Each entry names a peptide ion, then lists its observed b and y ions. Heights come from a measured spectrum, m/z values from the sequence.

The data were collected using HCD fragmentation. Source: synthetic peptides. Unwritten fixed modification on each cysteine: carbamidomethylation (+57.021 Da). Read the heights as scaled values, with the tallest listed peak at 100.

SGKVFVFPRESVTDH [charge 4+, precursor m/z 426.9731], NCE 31
{"mz": 145.061, "i": 1.6} <b2>, {"mz": 156.077, "i": 69.1} <y1>, {"mz": 271.104, "i": 12.9} <y2>, {"mz": 273.156, "i": 1.9} <b3>, {"mz": 309.684, "i": 0.7} <b6++>,
{"mz": 314.154, "i": 2.5} <y8+++>, {"mz": 363.177, "i": 1.0} <y9+++>, {"mz": 372.151, "i": 10.0} <y3>, {"mz": 372.224, "i": 14.1} <b4>, {"mz": 383.213, "i": 1.0} <b10+++>,
{"mz": 422.201, "i": 2.2} <y7++>, {"mz": 470.728, "i": 100.0} <y8++>, {"mz": 471.220, "i": 45.8} <y4>, {"mz": 519.293, "i": 33.3} <b5>, {"mz": 544.262, "i": 41.0} <y9++>,
{"mz": 558.252, "i": 1.0} <y5>, {"mz": 593.796, "i": 9.0} <y10++>, {"mz": 617.833, "i": 1.2} <b11++>, {"mz": 618.361, "i": 26.5} <b6>, {"mz": 667.330, "i": 3.9} <y11++>,
{"mz": 687.294, "i": 1.3} <y6>, {"mz": 716.865, "i": 2.7} <y12++>, {"mz": 843.396, "i": 0.6} <y7>, {"mz": 940.448, "i": 2.1} <y8>

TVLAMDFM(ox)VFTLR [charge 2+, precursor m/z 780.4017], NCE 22
{"mz": 175.119, "i": 8.1} <y1>, {"mz": 201.123, "i": 46.2} <b2>, {"mz": 288.203, "i": 8.1} <y2>, {"mz": 314.207, "i": 40.4} <b3>, {"mz": 385.245, "i": 33.2} <b4>,
{"mz": 389.251, "i": 25.3} <y3>, {"mz": 465.249, "i": 0.4} <y7++>, {"mz": 516.285, "i": 8.0} <b5>, {"mz": 536.319, "i": 22.1} <y4>, {"mz": 588.283, "i": 13.9} <y9++>,
{"mz": 623.802, "i": 11.3} <y10++>, {"mz": 631.312, "i": 8.5} <b6>, {"mz": 635.388, "i": 11.3} <y5>, {"mz": 680.344, "i": 100.0} <y11++>, {"mz": 729.878, "i": 3.0} <y12++>,
{"mz": 778.380, "i": 3.2} <b7>, {"mz": 782.423, "i": 13.0} <y6>, {"mz": 925.416, "i": 3.5} <b8>, {"mz": 929.491, "i": 20.8} <y7>, {"mz": 1024.484, "i": 7.6} <b9>,
{"mz": 1044.518, "i": 49.5} <y8>, {"mz": 1171.553, "i": 6.6} <b10>, {"mz": 1175.559, "i": 59.0} <y9>, {"mz": 1246.596, "i": 53.4} <y10>, {"mz": 1272.600, "i": 1.9} <b11>,
{"mz": 1359.680, "i": 33.4} <y11>, {"mz": 1385.684, "i": 0.8} <b12>

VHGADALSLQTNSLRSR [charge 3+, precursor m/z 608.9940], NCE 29
{"mz": 175.119, "i": 0.9} <y1>, {"mz": 237.135, "i": 22.9} <b2>, {"mz": 294.156, "i": 2.7} <b3>, {"mz": 365.193, "i": 1.1} <b4>, {"mz": 480.220, "i": 0.7} <b5>,
{"mz": 481.262, "i": 0.4} <y8++>, {"mz": 537.804, "i": 0.7} <y9++>, {"mz": 551.257, "i": 0.5} <b6>, {"mz": 581.320, "i": 1.3} <y10++>, {"mz": 637.862, "i": 1.9} <y11++>,
{"mz": 673.381, "i": 9.5} <y12++>, {"mz": 704.365, "i": 0.3} <b14++>, {"mz": 730.894, "i": 5.7} <y13++>, {"mz": 766.413, "i": 7.6} <y14++>, {"mz": 794.924, "i": 100.0} <y15++>,
{"mz": 833.459, "i": 0.6} <y7>, {"mz": 863.453, "i": 2.6} <y16++>

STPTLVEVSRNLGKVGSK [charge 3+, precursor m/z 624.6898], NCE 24
{"mz": 147.113, "i": 1.2} <y1>, {"mz": 189.087, "i": 35.8} <b2>, {"mz": 234.145, "i": 0.3} <y2>, {"mz": 286.140, "i": 0.3} <b3>, {"mz": 291.166, "i": 0.7} <y3>,
{"mz": 387.187, "i": 1.2} <b4>, {"mz": 390.235, "i": 0.8} <y4>, {"mz": 479.793, "i": 0.5} <y9++>, {"mz": 500.271, "i": 1.4} <b5>, {"mz": 523.309, "i": 1.4} <y10++>,
{"mz": 535.796, "i": 0.4} <b10++>, {"mz": 572.844, "i": 3.4} <y11++>, {"mz": 575.351, "i": 2.0} <y6>, {"mz": 592.817, "i": 0.8} <b11++>, {"mz": 599.340, "i": 1.2} <b6>,
{"mz": 637.365, "i": 9.6} <y12++>, {"mz": 649.359, "i": 0.7} <b12++>, {"mz": 686.899, "i": 19.7} <y13++>, {"mz": 741.917, "i": 0.5} <b14++>, {"mz": 743.441, "i": 10.9} <y14++>,
{"mz": 793.965, "i": 9.0} <y15++>, {"mz": 802.478, "i": 0.9} <y8>, {"mz": 842.491, "i": 100.0} <y16++>, {"mz": 863.478, "i": 0.5} <b17++>

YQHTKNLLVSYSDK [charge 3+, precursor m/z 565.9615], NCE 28
{"mz": 147.113, "i": 8.5} <y1>, {"mz": 262.140, "i": 6.8} <y2>, {"mz": 292.129, "i": 26.1} <b2>, {"mz": 300.137, "i": 0.9} <y5++>, {"mz": 329.669, "i": 3.7} <b5++>,
{"mz": 349.172, "i": 14.8} <y3>, {"mz": 349.671, "i": 5.2} <y6++>, {"mz": 386.690, "i": 12.2} <b6++>, {"mz": 406.213, "i": 1.4} <y7++>, {"mz": 429.188, "i": 6.2} <b3>,
{"mz": 443.233, "i": 51.5} <b7++>, {"mz": 462.755, "i": 0.9} <y8++>, {"mz": 499.775, "i": 57.1} <b8++>, {"mz": 512.235, "i": 17.9} <y4>, {"mz": 519.777, "i": 0.4} <y9++>,
{"mz": 530.236, "i": 4.7} <b4>, {"mz": 549.309, "i": 18.4} <b9++>, {"mz": 583.824, "i": 3.8} <y10++>, {"mz": 592.825, "i": 3.3} <b10++>, {"mz": 599.267, "i": 78.2} <y5>,
{"mz": 634.348, "i": 8.6} <y11++>, {"mz": 658.331, "i": 6.1} <b5>, {"mz": 674.356, "i": 0.6} <b11++>, {"mz": 698.336, "i": 100.0} <y6>, {"mz": 702.878, "i": 54.1} <y12++>,
{"mz": 766.907, "i": 2.5} <y13++>, {"mz": 772.374, "i": 5.2} <b6>, {"mz": 775.386, "i": 1.7} <b13++>, {"mz": 811.420, "i": 24.8} <y7>, {"mz": 885.458, "i": 11.5} <b7>,
{"mz": 924.504, "i": 4.4} <y8>, {"mz": 998.542, "i": 4.9} <b8>, {"mz": 1038.547, "i": 3.4} <y9>, {"mz": 1097.610, "i": 1.0} <b9>, {"mz": 1166.642, "i": 1.6} <y10>,
{"mz": 1267.689, "i": 0.8} <y11>

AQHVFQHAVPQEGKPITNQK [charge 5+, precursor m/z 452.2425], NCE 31
{"mz": 147.113, "i": 9.7} <y1>, {"mz": 200.103, "i": 4.6} <b2>, {"mz": 275.171, "i": 3.6} <y2>, {"mz": 283.477, "i": 2.8} <b7+++>, {"mz": 307.156, "i": 6.2} <b8+++>,
{"mz": 337.162, "i": 8.8} <b3>, {"mz": 340.179, "i": 1.7} <b9+++>, {"mz": 350.703, "i": 13.6} <y6++>, {"mz": 389.214, "i": 9.8} <y3>, {"mz": 413.895, "i": 7.9} <y11+++>,
{"mz": 414.751, "i": 1.9} <y7++>, {"mz": 424.712, "i": 50.0} <b7++>, {"mz": 436.230, "i": 6.0} <b4>, {"mz": 443.261, "i": 5.2} <y8++>, {"mz": 458.230, "i": 1.7} <b12+++>,
{"mz": 460.230, "i": 100.0} <b8++>, {"mz": 490.262, "i": 24.7} <y4>, {"mz": 507.783, "i": 10.8} <y9++>, {"mz": 509.764, "i": 49.3} <b9++>, {"mz": 558.291, "i": 3.9} <b10++>,
{"mz": 571.812, "i": 2.3} <y10++>, {"mz": 583.299, "i": 8.4} <b5>, {"mz": 620.338, "i": 5.4} <y11++>, {"mz": 622.320, "i": 3.1} <b11++>, {"mz": 700.399, "i": 50.7} <y6>,
{"mz": 704.364, "i": 3.4} <b19+++>, {"mz": 711.357, "i": 9.4} <b6>, {"mz": 848.416, "i": 2.1} <b7>, {"mz": 885.515, "i": 1.8} <y8>, {"mz": 919.453, "i": 3.9} <b8>,
{"mz": 1014.558, "i": 1.7} <y9>, {"mz": 1018.522, "i": 11.1} <b9>

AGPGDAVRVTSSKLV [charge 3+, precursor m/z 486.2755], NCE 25
{"mz": 118.086, "i": 24.8} <y1>, {"mz": 129.066, "i": 21.3} <b2>, {"mz": 226.119, "i": 5.2} <b3>, {"mz": 231.170, "i": 15.8} <y2>, {"mz": 283.140, "i": 5.1} <b4>,
{"mz": 398.167, "i": 4.7} <b5>, {"mz": 445.277, "i": 7.4} <y8++>, {"mz": 494.811, "i": 11.5} <y9++>, {"mz": 530.330, "i": 23.0} <y10++>, {"mz": 533.329, "i": 4.2} <y5>,
{"mz": 587.843, "i": 25.2} <y11++>, {"mz": 616.354, "i": 100.0} <y12++>, {"mz": 664.880, "i": 79.0} <y13++>, {"mz": 670.370, "i": 4.4} <b14++>, {"mz": 693.391, "i": 35.6} <y14++>

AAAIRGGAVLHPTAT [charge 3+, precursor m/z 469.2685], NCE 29
{"mz": 120.066, "i": 26.0} <y1>, {"mz": 143.081, "i": 38.9} <b2>, {"mz": 191.103, "i": 3.0} <y2>, {"mz": 214.119, "i": 3.6} <b3>, {"mz": 242.156, "i": 0.9} <b5++>,
{"mz": 292.150, "i": 1.6} <y3>, {"mz": 327.203, "i": 1.6} <b4>, {"mz": 334.696, "i": 0.6} <b8++>, {"mz": 389.203, "i": 45.8} <y4>, {"mz": 509.301, "i": 12.7} <b11++>,
{"mz": 526.262, "i": 3.8} <y5>, {"mz": 540.301, "i": 2.9} <y11++>, {"mz": 557.828, "i": 1.2} <b12++>, {"mz": 596.844, "i": 13.5} <y12++>, {"mz": 597.347, "i": 11.4} <b7>,
{"mz": 608.352, "i": 16.9} <b13++>, {"mz": 632.362, "i": 100.0} <y13++>, {"mz": 639.346, "i": 3.2} <y6>, {"mz": 643.870, "i": 8.3} <b14++>, {"mz": 667.881, "i": 39.1} <y14++>,
{"mz": 668.384, "i": 33.3} <b8>, {"mz": 767.452, "i": 3.6} <b9>, {"mz": 880.536, "i": 10.2} <b10>, {"mz": 923.495, "i": 0.6} <y10>, {"mz": 1017.595, "i": 5.0} <b11>

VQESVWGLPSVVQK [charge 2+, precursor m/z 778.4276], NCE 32
{"mz": 147.113, "i": 13.3} <y1>, {"mz": 228.134, "i": 100.0} <b2>, {"mz": 275.171, "i": 2.6} <y2>, {"mz": 357.177, "i": 32.2} <b3>, {"mz": 374.240, "i": 2.5} <y3>,
{"mz": 444.209, "i": 25.0} <b4>, {"mz": 543.277, "i": 9.1} <b5>, {"mz": 657.393, "i": 11.3} <y6>, {"mz": 729.357, "i": 6.1} <b6>, {"mz": 786.378, "i": 3.7} <b7>,
{"mz": 827.499, "i": 4.6} <y8>, {"mz": 899.462, "i": 2.8} <b8>, {"mz": 1013.578, "i": 6.2} <y9>, {"mz": 1182.615, "i": 1.8} <b11>

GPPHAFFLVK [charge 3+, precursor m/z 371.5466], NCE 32
{"mz": 147.113, "i": 97.2} <y1>, {"mz": 155.081, "i": 42.9} <b2>, {"mz": 180.136, "i": 1.0} <y3++>, {"mz": 195.100, "i": 3.2} <b4++>, {"mz": 246.181, "i": 59.8} <y2>,
{"mz": 253.670, "i": 1.5} <y4++>, {"mz": 359.265, "i": 27.0} <y3>, {"mz": 377.687, "i": 0.9} <b7++>, {"mz": 389.193, "i": 5.7} <b4>, {"mz": 431.253, "i": 100.0} <y7++>,
{"mz": 460.230, "i": 4.1} <b5>, {"mz": 479.779, "i": 27.9} <y8++>, {"mz": 506.334, "i": 27.9} <y4>, {"mz": 528.305, "i": 3.5} <y9++>, {"mz": 607.299, "i": 4.5} <b6>,
{"mz": 653.402, "i": 23.6} <y5>, {"mz": 724.439, "i": 60.8} <y6>, {"mz": 754.367, "i": 5.7} <b7>, {"mz": 861.498, "i": 18.3} <y7>, {"mz": 867.451, "i": 2.1} <b8>,
{"mz": 958.551, "i": 1.4} <y8>

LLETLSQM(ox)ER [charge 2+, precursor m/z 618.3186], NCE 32
{"mz": 175.119, "i": 12.8} <y1>, {"mz": 227.175, "i": 85.5} <b2>, {"mz": 304.162, "i": 8.3} <y2>, {"mz": 333.647, "i": 3.3} <y5++>, {"mz": 356.218, "i": 13.9} <b3>,
{"mz": 390.189, "i": 4.0} <y6++>, {"mz": 440.713, "i": 2.2} <y7++>, {"mz": 451.197, "i": 14.9} <y3>, {"mz": 457.266, "i": 12.6} <b4>, {"mz": 505.235, "i": 0.6} <y8++>,
{"mz": 561.777, "i": 1.0} <y9++>, {"mz": 570.350, "i": 1.4} <b5>, {"mz": 579.255, "i": 21.1} <y4>, {"mz": 666.288, "i": 100.0} <y5>, {"mz": 779.372, "i": 43.1} <y6>,
{"mz": 880.419, "i": 67.5} <y7>, {"mz": 1009.462, "i": 85.4} <y8>, {"mz": 1122.546, "i": 9.4} <y9>

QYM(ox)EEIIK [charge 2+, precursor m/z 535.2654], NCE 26
{"mz": 147.113, "i": 100.0} <y1>, {"mz": 260.197, "i": 68.0} <y2>, {"mz": 292.129, "i": 10.7} <b2>, {"mz": 373.281, "i": 32.9} <y3>, {"mz": 389.704, "i": 53.9} <y6++>,
{"mz": 439.165, "i": 2.7} <b3>, {"mz": 471.236, "i": 19.3} <y7++>, {"mz": 502.324, "i": 42.2} <y4>, {"mz": 568.207, "i": 0.8} <b4>, {"mz": 631.366, "i": 92.8} <y5>,
{"mz": 697.250, "i": 4.2} <b5>, {"mz": 778.401, "i": 68.4} <y6>, {"mz": 810.334, "i": 7.4} <b6>, {"mz": 923.418, "i": 3.4} <b7>, {"mz": 941.465, "i": 16.4} <y7>

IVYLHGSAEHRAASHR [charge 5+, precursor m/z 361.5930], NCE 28
{"mz": 175.119, "i": 14.5} <y1>, {"mz": 200.109, "i": 1.0} <y3++>, {"mz": 213.160, "i": 1.5} <b2>, {"mz": 278.820, "i": 7.3} <y7+++>, {"mz": 312.178, "i": 1.4} <y2>,
{"mz": 345.513, "i": 1.8} <y9+++>, {"mz": 349.196, "i": 3.3} <y6++>, {"mz": 393.531, "i": 6.7} <y11+++>, {"mz": 399.210, "i": 4.1} <y3>, {"mz": 417.726, "i": 30.6} <y7++>,
{"mz": 439.217, "i": 100.0} <y12+++>, {"mz": 470.247, "i": 1.5} <y4>, {"mz": 476.912, "i": 15.5} <y13+++>, {"mz": 482.247, "i": 3.7} <y8++>, {"mz": 517.766, "i": 9.6} <y9++>,
{"mz": 531.266, "i": 27.2} <y14+++>, {"mz": 541.284, "i": 4.3} <y5>, {"mz": 561.282, "i": 9.6} <y10++>, {"mz": 589.792, "i": 75.2} <y11++>, {"mz": 658.322, "i": 25.5} <y12++>,
{"mz": 714.864, "i": 1.4} <y13++>

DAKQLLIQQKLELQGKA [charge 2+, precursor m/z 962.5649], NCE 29
{"mz": 218.150, "i": 25.2} <y2>, {"mz": 275.171, "i": 66.8} <y3>, {"mz": 315.166, "i": 34.8} <b3>, {"mz": 403.230, "i": 51.4} <y4>, {"mz": 443.225, "i": 76.5} <b4>,
{"mz": 516.314, "i": 54.9} <y5>, {"mz": 556.309, "i": 94.0} <b5>, {"mz": 645.357, "i": 39.8} <y6>, {"mz": 669.393, "i": 81.4} <b6>, {"mz": 704.912, "i": 8.8} <b12++>,
{"mz": 758.441, "i": 29.0} <y7>, {"mz": 761.454, "i": 10.4} <b13++>, {"mz": 782.477, "i": 60.4} <b7>, {"mz": 805.485, "i": 22.8} <y14++>, {"mz": 825.483, "i": 25.4} <b14++>,
{"mz": 853.994, "i": 8.1} <b15++>, {"mz": 869.533, "i": 51.1} <y15++>, {"mz": 886.536, "i": 45.9} <y8>, {"mz": 905.051, "i": 52.4} <y16++>, {"mz": 910.536, "i": 28.2} <b8>,
{"mz": 918.041, "i": 100.0} <b16++>, {"mz": 1014.594, "i": 35.1} <y9>, {"mz": 1038.594, "i": 20.7} <b9>, {"mz": 1142.653, "i": 72.0} <y10>, {"mz": 1166.689, "i": 28.2} <b10>,
{"mz": 1255.737, "i": 64.5} <y11>, {"mz": 1279.773, "i": 27.6} <b11>, {"mz": 1368.821, "i": 46.6} <y12>, {"mz": 1408.816, "i": 21.6} <b12>, {"mz": 1481.905, "i": 20.5} <y13>,
{"mz": 1521.900, "i": 9.5} <b13>